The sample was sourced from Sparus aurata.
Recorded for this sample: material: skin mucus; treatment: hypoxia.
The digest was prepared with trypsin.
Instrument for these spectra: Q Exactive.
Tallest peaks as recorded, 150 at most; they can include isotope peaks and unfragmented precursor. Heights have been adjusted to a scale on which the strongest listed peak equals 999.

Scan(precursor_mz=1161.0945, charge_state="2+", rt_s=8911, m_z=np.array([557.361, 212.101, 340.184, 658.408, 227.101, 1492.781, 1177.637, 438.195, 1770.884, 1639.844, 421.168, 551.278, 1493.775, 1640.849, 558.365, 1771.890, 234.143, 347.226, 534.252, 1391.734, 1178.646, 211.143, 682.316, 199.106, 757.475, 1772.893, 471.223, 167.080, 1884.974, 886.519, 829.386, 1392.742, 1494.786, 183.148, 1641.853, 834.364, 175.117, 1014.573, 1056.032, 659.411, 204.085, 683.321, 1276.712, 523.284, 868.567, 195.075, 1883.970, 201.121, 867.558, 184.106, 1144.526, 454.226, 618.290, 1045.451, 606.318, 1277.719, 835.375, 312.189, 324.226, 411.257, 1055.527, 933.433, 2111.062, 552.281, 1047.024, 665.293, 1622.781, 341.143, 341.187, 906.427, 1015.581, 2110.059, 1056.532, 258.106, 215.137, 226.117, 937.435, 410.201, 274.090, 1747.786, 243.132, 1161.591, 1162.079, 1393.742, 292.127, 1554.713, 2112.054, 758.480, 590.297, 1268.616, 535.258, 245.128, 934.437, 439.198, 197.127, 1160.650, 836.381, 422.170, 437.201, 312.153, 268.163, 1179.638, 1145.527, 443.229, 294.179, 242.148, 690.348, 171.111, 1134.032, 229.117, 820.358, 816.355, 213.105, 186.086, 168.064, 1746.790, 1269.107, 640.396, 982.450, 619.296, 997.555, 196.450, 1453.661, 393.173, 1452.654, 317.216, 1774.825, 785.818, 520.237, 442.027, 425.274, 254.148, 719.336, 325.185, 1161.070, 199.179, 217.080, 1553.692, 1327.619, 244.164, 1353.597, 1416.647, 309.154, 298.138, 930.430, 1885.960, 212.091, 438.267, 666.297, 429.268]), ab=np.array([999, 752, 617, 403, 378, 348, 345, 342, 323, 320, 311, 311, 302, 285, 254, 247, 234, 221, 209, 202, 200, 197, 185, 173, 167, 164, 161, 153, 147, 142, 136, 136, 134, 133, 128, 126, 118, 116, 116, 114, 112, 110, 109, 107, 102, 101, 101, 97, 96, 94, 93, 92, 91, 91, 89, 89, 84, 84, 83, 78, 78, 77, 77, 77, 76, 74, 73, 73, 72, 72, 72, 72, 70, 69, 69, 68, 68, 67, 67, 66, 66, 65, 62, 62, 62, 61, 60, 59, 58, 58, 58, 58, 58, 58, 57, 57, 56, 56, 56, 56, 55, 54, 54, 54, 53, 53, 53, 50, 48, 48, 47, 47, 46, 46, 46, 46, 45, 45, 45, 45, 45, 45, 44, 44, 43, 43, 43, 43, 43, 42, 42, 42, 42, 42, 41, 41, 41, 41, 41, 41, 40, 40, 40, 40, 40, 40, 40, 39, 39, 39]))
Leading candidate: PNPELMFTDVYQEVTPLLSK
Chance of being right: 99%
Mods: none | Bond coverage: 16 of 19 | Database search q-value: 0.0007 | Source protein: 2-oxoisovalerate dehydrogenase subunit alpha (BCKDHA, A0A671XLX9) | Position in protein: 404-423 | Precursor neutral mass: 2320.174 Da
Interpreted peaks:
mz,ion
171.11,internal TP-CO
183.15,internal PL-CO
184.11,a2
195.08,b2-NH3
199.11,internal TP
201.12,internal VT
211.14,internal PL
212.10,b2
213.11,b2 iso1
215.14,internal EL-CO
217.08,internal TD
227.10,internal PE
229.12,internal EV
234.14,y2
243.13,internal EL
245.13,internal LM
258.11,internal QE
292.13,b3-NH3
294.18,internal TPL-H2O
309.15,b3
312.19,internal TPL
324.23,internal PLL
340.18,internal PEL
341.14,internal NPE
341.19,internal PEL iso1
347.23,y3
410.20,a4
411.26,internal VTPL
421.17,b4-NH3
422.17,b4-NH3 iso1
425.27,internal TPLL
438.20,b4
439.20,b4 iso1
454.23,internal NPEL
471.22,internal PELM
520.24,internal VYQE
523.28,a5
534.25,b5-NH3
535.26,b5-NH3 iso1
551.28,b5
552.28,b5 iso1
557.36,y5
558.37,y5 iso1
618.29,internal PELMF
619.30,internal PELMF iso1
640.40,y6-H2O
658.41,y6
659.41,y6 iso1
665.29,b6-NH3
666.30,b6-NH3 iso1
682.32,b6
683.32,b6 iso1
719.34,internal PELMFT
757.48,y7
758.48,y7 iso1
829.39,b7
886.52,y8
930.43,b8
997.56,y9-NH3
1014.57,y9
1015.58,y9 iso1
1045.45,b9
1047.02,y18-NH3++
1055.53,y18++
1056.03,y18++ iso1
1056.53,y18++ iso2
1144.53,b10
1145.53,b10 iso1
1177.64,y10
1178.65,y10 iso1
1276.71,y11
1277.72,y11 iso1
1391.73,y12
1392.74,y12 iso1
1393.74,y12 iso2
1492.78,y13
1493.78,y13 iso1
1494.79,y13 iso2
1639.84,y14
1640.85,y14 iso1
1641.85,y14 iso2
1746.79,b15-H2O
1747.79,b15-NH3
1770.88,y15
1771.89,y15 iso1
1772.89,y15 iso2
1883.97,y16
1884.97,y16 iso1
2110.06,y18
2111.06,y18 iso1
2112.05,y18 iso2